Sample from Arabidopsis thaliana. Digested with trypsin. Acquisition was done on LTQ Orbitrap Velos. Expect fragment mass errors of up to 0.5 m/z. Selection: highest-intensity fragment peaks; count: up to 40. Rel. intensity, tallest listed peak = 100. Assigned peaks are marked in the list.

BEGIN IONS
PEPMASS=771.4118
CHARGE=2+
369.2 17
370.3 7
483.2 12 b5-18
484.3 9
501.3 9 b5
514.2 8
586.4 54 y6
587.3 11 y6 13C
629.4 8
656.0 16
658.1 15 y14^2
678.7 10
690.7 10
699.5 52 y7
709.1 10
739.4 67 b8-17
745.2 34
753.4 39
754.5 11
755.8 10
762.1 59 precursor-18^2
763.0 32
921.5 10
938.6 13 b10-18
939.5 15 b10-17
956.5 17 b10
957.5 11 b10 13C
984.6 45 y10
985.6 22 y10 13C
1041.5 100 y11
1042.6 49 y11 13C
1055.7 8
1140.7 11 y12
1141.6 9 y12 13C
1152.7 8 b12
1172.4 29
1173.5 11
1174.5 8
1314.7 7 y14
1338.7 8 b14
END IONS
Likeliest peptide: LNSSVGPTSLPVGEGK
Match probability: 0.99
Modified residues: none
Calculated monoisotopic mass: 1540.8097 Da
Share of listed intensity explained: 67%
Cleavages seen: 8 of 15
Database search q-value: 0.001
Neutral mass: 1540.809 Da